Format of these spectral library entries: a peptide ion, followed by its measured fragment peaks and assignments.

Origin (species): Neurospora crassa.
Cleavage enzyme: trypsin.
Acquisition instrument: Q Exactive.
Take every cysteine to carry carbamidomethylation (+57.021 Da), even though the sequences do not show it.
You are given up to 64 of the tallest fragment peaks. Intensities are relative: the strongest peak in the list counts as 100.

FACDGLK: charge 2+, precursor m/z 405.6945
[120.081, 100.00] = imm. F
[129.103, 23.01] = y1-H2O+
[110.072, 16.58]
[663.316, 13.93] = y6+
[333.087, 13.66] = int(CDG)
[191.118, 13.51] = a2+
[147.113, 12.84] = y1+
[317.219, 11.38] = y3+
[175.120, 10.93]
[592.277, 10.03] = y5+
[136.076, 9.23]
[130.087, 7.95] = y1-NH3+
[187.145, 7.21]
[131.118, 6.77]
[569.294, 6.38]
[587.305, 5.50]
[276.066, 5.06] = int(CD)
[680.330, 4.69]
[234.146, 4.51]
[450.246, 4.36]
[432.248, 4.24] = y4+
[101.072, 4.11]
[335.193, 4.01]
[676.382, 3.91]
[422.225, 3.75]
[517.320, 3.47]
[103.055, 3.31]
[489.216, 3.17]
[133.044, 3.14] = imm. C(cam)
[157.134, 2.98]
[115.087, 2.88]
[286.141, 2.61] = int(DGL)
[225.125, 2.53]
[232.076, 2.51] = int(AC)
[219.113, 2.46] = b2+
[418.176, 2.46]
[112.088, 2.41]
[158.093, 2.28]
[171.077, 2.24]
[216.136, 2.20]
[260.197, 2.18] = y2+
[715.361, 2.12]
[215.140, 2.10]
[474.738, 2.10]
[145.098, 2.03]
[266.652, 2.02]
[340.174, 2.00]
[226.120, 1.97]
[697.349, 1.96]
[129.066, 1.96]
[171.114, 1.93] = int(GL)
[474.240, 1.92]
[294.157, 1.89]
[515.268, 1.86]
[318.146, 1.85]
[102.056, 1.85]
[207.113, 1.85]
[116.072, 1.80]
[242.150, 1.64]
[357.179, 1.20]
[155.118, 1.15]
[223.157, 1.15]
[417.717, 1.13]
[644.314, 1.12]
Probability: 99%

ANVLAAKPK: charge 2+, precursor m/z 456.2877
[129.103, 100.00] = y1-H2O+
[186.088, 90.09] = b2+
[120.081, 63.87]
[710.396, 54.35]
[613.343, 52.39]
[175.120, 49.32]
[244.166, 37.16] = y2+
[524.247, 33.91]
[173.129, 32.52]
[355.701, 32.50]
[232.140, 30.79]
[514.334, 28.64] = y5+
[627.420, 26.07] = y6+
[128.107, 23.84]
[169.061, 23.82] = b2-NH3+
[413.226, 23.13]
[677.320, 22.41]
[526.313, 22.40]
[623.318, 21.80]
[200.140, 21.42]
[110.072, 20.48]
[285.157, 16.91] = b3+
[241.130, 16.72]
[207.114, 15.82]
[158.092, 15.73] = a2+
[198.088, 15.55]
[212.103, 15.20]
[240.135, 14.79]
[136.076, 14.77]
[269.124, 14.47]
[201.124, 14.11]
[147.113, 13.90] = y1+
[226.155, 13.62] = y2-H2O+
[141.066, 13.55]
[185.093, 10.03]
[276.166, 6.21]
[590.290, 6.17]
[185.166, 6.13]
[503.256, 6.05]
[186.124, 5.97]
[162.091, 5.83]
[213.161, 5.67]
[130.087, 5.62] = y1-NH3+
[443.301, 5.59] = y4+
[764.351, 5.52]
[284.197, 5.42] = int(VLA)
[694.346, 5.36]
[170.092, 5.35]
[210.087, 5.20]
[582.360, 5.20]
[129.112, 5.07]
[216.098, 5.04]
[169.098, 5.00]
[453.209, 4.81]
[171.114, 4.48]
[173.092, 4.35]
[710.287, 4.34]
[372.262, 4.33] = y3+
[273.119, 4.32]
[167.082, 4.11]
[183.150, 4.00]
[235.107, 3.90]
[353.218, 3.88]
[396.197, 3.83]
Probability: 99%

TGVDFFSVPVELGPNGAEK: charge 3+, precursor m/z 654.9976
[136.076, 100.00]
[848.444, 88.43]
[120.081, 45.61] = imm. F
[199.181, 42.19]
[157.134, 41.82]
[185.129, 40.55]
[129.103, 38.50] = y1-H2O+
[672.333, 36.89] = y7+
[854.515, 36.89]
[227.176, 35.35]
[169.134, 28.05]
[175.120, 26.12]
[348.192, 24.67]
[147.113, 23.28] = y1+
[197.129, 20.59]
[249.161, 17.52]
[615.312, 17.03] = y6+
[326.173, 16.36]
[242.151, 16.02]
[961.542, 15.53]
[130.087, 15.42] = y1-NH3+
[398.185, 15.28]
[212.104, 14.71]
[914.459, 12.40] = y9+
[341.220, 12.30]
[159.092, 11.82]
[303.172, 11.15]
[785.412, 10.76] = y8+
[260.198, 10.74]
[1123.689, 10.63]
[1124.596, 10.62]
[185.165, 10.31]
[313.224, 10.31]
[110.072, 9.57]
[173.129, 9.52]
[203.122, 9.22]
[967.603, 9.22]
[373.173, 8.95] = b4+
[270.183, 7.75]
[327.170, 7.68]
[219.150, 7.60]
[201.124, 7.51]
[856.500, 7.24]
[184.074, 7.21]
[424.726, 6.94]
[234.146, 6.73]
[258.145, 6.60] = b3+
[263.104, 6.43]
[751.388, 6.38]
[155.082, 6.19]
[235.106, 6.13]
[226.120, 5.94]
[427.759, 5.94]
[404.216, 5.93] = y4+
[171.114, 5.65]
[102.055, 5.58] = imm. E
[213.160, 5.50]
[159.077, 5.40] = b2+
[1013.524, 5.39] = y10+
[101.072, 5.37]
[339.204, 5.33]
[215.140, 5.21]
[541.263, 5.00]
[295.142, 4.98]
Probability: 99%

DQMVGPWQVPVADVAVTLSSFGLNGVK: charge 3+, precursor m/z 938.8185
[244.093, 100.00] = b2+
[383.194, 55.62] = int(PVAD)
[375.134, 48.29] = b3+
[908.487, 46.12] = y9+
[412.197, 26.34] = int(PWQ)
[1122.616, 26.07] = y11+
[821.457, 25.32] = y8+
[587.354, 24.12] = y6+
[469.199, 22.18]
[734.421, 21.53] = y7+
[1041.484, 21.09] = b9+
[169.134, 19.37] = int(VP-CO)
[417.247, 19.21] = y4+
[568.289, 17.61]
[482.264, 17.41] = int(PVADV)
[197.129, 16.86] = int(VP)
[1021.564, 16.36] = y10+
[184.074, 15.59]
[553.300, 15.32] = y11-NH3++
[147.113, 15.20] = y1+
[735.411, 14.95]
[268.166, 13.56] = int(PVA)
[120.081, 12.83] = imm. F
[474.200, 12.82] = b4+
[129.103, 12.71] = y1-H2O+
[227.067, 12.67] = b2-NH3+
[133.061, 12.60]
[1178.636, 12.59]
[286.141, 11.28] = int(VAD)
[551.262, 11.05]
[303.204, 10.75] = y3+
[652.369, 10.15]
[341.161, 9.85] = int(GPW)
[159.092, 9.23] = imm. W
[1221.691, 9.06] = y12+
[400.223, 9.01] = y4-NH3+
[187.145, 9.00]
[130.087, 8.89] = y1-NH3+
[523.267, 8.32]
[950.464, 8.17]
[284.140, 8.14] = int(PW)
[511.268, 7.87] = int(PWQV)
[201.124, 7.24] = int(VT)
[1292.695, 7.16]
[143.118, 7.01]
[214.119, 6.86]
[530.330, 6.79] = y5+
[226.083, 6.48] = b2-H2O+
[822.450, 6.46]
[1120.565, 6.43]
[942.413, 6.29] = b8+
[554.289, 6.15]
[677.345, 6.12]
[245.077, 6.11]
[358.189, 5.89]
[104.053, 5.81] = imm. M
[183.114, 5.80] = int(VT-H2O)
[540.289, 5.79]
[215.103, 5.44] = int(DV)
[1179.608, 5.43]
[1023.474, 5.36] = b9-H2O+
[790.424, 5.30]
[254.150, 5.22] = int(VGP)
[477.230, 5.20]
Probability: 99%

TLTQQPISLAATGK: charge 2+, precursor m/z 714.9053
[187.145, 100.00] = a2+
[857.512, 96.92] = y9+
[230.114, 64.21] = int(TQ)
[215.140, 60.25] = b2+
[204.135, 45.56] = y2+
[129.103, 36.30] = y1-H2O+
[101.072, 32.86] = imm. Q
[968.551, 26.54] = y10-NH3+
[147.113, 25.76] = y1+
[647.373, 25.37] = y7+
[376.220, 24.01] = y4+
[305.182, 23.50] = y3+
[212.104, 21.01] = int(TQ-H2O)
[447.268, 20.40]
[426.239, 18.85] = b4-H2O+
[773.461, 18.80]
[298.181, 18.76] = b3-H2O+
[772.462, 18.57]
[183.150, 17.76] = int(PI-CO)
[119.082, 17.31]
[356.219, 17.24]
[358.172, 17.19] = int(TQQ)
[1224.652, 16.86]
[130.087, 16.50] = y1-NH3+
[257.125, 16.38] = int(QQ)
[175.120, 15.59]
[868.486, 15.59]
[110.072, 15.17]
[227.175, 14.43]
[240.098, 13.43]
[141.102, 13.32]
[771.453, 12.83]
[316.188, 12.38] = b3+
[755.403, 12.15]
[953.573, 11.96]
[169.098, 11.90]
[839.481, 11.64]
[274.188, 11.57]
[186.124, 11.51] = y2-H2O+
[482.299, 11.48] = int(PISLA)
[239.113, 11.21]
[1000.576, 11.11]
[195.077, 11.02]
[280.166, 10.94]
[760.449, 9.93]
[391.197, 9.85]
[211.145, 9.84] = int(PI)
[409.208, 9.61]
[484.283, 9.60] = y10-H2O++
[629.350, 9.42]
[319.162, 9.18]
[617.313, 9.09]
[247.141, 9.03]
[341.147, 9.02]
[315.203, 8.98]
[1130.616, 8.85]
[297.156, 8.84]
[827.444, 8.63]
[571.338, 8.62]
[343.199, 8.58] = int(LTQ)
[504.280, 8.56]
[143.118, 8.18]
[540.310, 8.18]
[560.344, 8.18] = y6+
Probability: 99%